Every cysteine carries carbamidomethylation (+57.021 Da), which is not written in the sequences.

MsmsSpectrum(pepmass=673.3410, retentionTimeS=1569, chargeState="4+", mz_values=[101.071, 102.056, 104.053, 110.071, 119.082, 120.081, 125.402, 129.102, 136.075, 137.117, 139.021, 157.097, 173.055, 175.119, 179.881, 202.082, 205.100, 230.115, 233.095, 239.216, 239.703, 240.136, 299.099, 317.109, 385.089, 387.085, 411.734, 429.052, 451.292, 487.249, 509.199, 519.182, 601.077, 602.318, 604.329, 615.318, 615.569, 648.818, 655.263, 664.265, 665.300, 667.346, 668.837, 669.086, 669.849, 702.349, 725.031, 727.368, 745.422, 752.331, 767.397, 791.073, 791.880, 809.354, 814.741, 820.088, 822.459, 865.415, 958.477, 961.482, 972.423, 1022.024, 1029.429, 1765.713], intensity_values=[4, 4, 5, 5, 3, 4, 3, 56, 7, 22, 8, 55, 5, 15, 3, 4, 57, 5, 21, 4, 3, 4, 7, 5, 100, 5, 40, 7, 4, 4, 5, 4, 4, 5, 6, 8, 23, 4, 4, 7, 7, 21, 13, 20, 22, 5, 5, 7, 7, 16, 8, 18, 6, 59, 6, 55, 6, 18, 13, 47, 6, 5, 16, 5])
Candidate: TMSAKEKGKFEDMAKADKARYER
P(correct): 99%
Not ruled out: none close
Molecular formula: C114H188N34O37S2
Calculated monoisotopic mass: 2689.3316 Da
Mass error: +1.2 ppm
Share of listed intensity explained: 39%
Bonds covered: 11 of 22
Source protein: High mobility group protein B1 (HMGB1, P09429)
Labelled peaks: 102.056 = Imm-E; 104.053 = Imm-M; 120.081 = Imm-F; 136.075 = Imm-Y; 175.119 = y1; 205.100 = a2; 233.095 = b2; 411.734 = y6++; 604.329 = y10++; 615.318 = y21++++; 615.569 = y21++++ isotope; 668.837 = precursor-H2O++++; 669.086 = precursor-NH3++++; 669.849 = y11++; 727.368 = y12++; 767.397 = y19+++; 791.073 = y20+++; 791.880 = y13++; 820.088 = y21+++; 822.459 = y6; 865.415 = y14++; 1022.024 = y17++

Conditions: Species sampled: Homo sapiens. The peptides result from digestion with trypsin. Fragmentation technique: HCD.